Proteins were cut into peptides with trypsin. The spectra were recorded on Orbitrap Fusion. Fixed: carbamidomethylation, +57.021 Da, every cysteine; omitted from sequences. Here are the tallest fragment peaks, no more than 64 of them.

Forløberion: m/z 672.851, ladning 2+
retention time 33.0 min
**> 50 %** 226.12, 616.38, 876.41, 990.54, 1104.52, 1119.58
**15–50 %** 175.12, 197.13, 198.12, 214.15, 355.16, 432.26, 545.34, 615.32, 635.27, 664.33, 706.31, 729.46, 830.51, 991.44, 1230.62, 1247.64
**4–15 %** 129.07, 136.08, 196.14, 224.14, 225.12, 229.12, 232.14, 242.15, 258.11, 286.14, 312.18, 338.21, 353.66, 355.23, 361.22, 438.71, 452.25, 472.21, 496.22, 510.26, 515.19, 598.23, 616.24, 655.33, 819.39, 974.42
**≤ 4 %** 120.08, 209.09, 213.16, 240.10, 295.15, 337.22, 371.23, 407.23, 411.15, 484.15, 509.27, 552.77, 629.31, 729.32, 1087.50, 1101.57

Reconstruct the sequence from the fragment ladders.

The precursor at m/z 672.851 with charge 2+ has a neutral mass of 1343.687 Da.

y ladder from the C-terminus, baseline water + proton = 19.018:
y1 175.12: +156.10 = R
y3 361.22: +186.10 = a gap, perhaps S + V
y4 432.26: +71.04 = A
y5 545.34: +113.08 = L/I
y6 616.38: +71.04 = A
y7 729.46: +113.08 = L/I
y8 830.51: +101.05 = T
y9 990.54: +160.03 = C(+57.02)
y10 1119.58: +129.04 = E
y11 1247.64: +128.06 = Q
From the last y ion to the intact peptide (MH+): 97.05 = P

The b series is read from the N-terminus and starts from a proton (1.007):
b2 226.12: +225.11 = a gap, perhaps P + Q
b3 355.16: +129.04 = E
b4 515.19: +160.03 = C(+57.02)
b5 616.24: +101.05 = T
b6 729.32: +113.08 = L/I

That gives PQECTLALA<gap 186.10>R; these steps do not settle the rest. Mass does not tell L from I, so L stands for either.

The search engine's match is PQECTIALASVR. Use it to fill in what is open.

SV accounts for the 186.10 gap (calc. 186.100).
Whole peptide: calculated 1343.687 Da, measured 1343.687.

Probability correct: 99%
Assignments: 175.12 y1, 361.22 y3, 432.26 y4, 545.34 y5, 616.38 y6, 729.46 y7, 830.51 y8, 990.54 y9, 1119.58 y10, 1247.64 y11, 226.12 b2, 355.16 b3, 515.19 b4, 616.24 b5, 729.32 b6, 1101.57 y10-H2O, 1230.62 y11-NH3, 615.32 y11-H2O^2, 209.09 b2-NH3, 598.23 b5-H2O, 198.12 a2, 664.33 prec-NH3^2, 240.10 int QE-H2O, 258.11 int QE, 371.23 int LASV